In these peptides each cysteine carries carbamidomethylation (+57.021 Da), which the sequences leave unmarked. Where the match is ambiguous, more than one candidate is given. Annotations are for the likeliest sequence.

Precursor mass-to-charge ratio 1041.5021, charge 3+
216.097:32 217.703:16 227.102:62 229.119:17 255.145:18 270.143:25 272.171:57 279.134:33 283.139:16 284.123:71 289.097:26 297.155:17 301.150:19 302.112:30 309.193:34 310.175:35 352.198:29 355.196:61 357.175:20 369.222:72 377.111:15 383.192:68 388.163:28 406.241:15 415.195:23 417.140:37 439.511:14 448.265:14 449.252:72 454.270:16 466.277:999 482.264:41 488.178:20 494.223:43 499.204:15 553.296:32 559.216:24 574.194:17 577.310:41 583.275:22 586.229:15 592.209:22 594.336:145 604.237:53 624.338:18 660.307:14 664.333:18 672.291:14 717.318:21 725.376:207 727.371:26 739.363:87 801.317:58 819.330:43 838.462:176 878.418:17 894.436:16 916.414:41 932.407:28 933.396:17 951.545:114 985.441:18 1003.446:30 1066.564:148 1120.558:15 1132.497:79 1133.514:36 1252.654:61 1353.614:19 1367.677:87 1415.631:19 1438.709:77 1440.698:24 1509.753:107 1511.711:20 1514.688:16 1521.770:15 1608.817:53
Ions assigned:
y2 +PR 272.171
y3 +P 369.222
y4 +P 466.277
y5 +Q 594.336
y6 +M 725.376
y7 +L 838.462
y8 +I 951.545
y9 +D 1066.564
y10 +W 1252.654
y11 +D 1367.677
y12 +A 1438.709
y13 +A 1509.753
y14 +V 1608.817
b2 +SQ 216.097
b5 +SEC 592.209
b7 +QV 819.330
b8 +L 932.407
b9 +A 1003.446
b10 +E 1132.497
b13 +PEG 1415.631
b14 +V 1514.688
y2-17 255.145
y3-17 352.198
y4-18 448.265
y4-17 449.252
y5-17 577.310
b5-18 574.194
b7-18 801.317
b9-18 985.441
internal EP 227.102
internal DI 229.119
internal PEG 284.123
internal CQ 289.097
internal DW 302.112
internal VAAD 357.175
internal SEC 377.111
internal PEGV 383.192
internal CQV 388.163
internal WDI 415.195
internal DWD 417.140
internal PEGVV 482.264
internal ADWD 488.178
internal PEGVVA 553.296
ID: SQSECQVLAEPEGVVAADWDILMQPPPR
Reliability: very strong, 99%
PTMs: only the fixed ones
Molecular formula: C135H212N36O45S2
Precursor mass error: -0.1 ppm
Bonds covered: 20 of 27
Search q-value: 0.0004
From protein: Acrosomal protein KIAA1210 (Kiaa1210, E9Q0C6)
Position in protein: 756-783
Stretches of unproven order: S1-Q2, S3-C5, Q6-V7, P11-G13, P27-R28

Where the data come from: The sample under study is from Mus musculus. Sample conditions: strain: C57BL/6J; material: testis; time: 8 weeks of age; extract: calmodulin immunoprecipitation eluate. Cleaved with trypsin. Data acquired on Q Exactive HF. Fragments with a clear isotope pattern were recalculated as singly charged ions.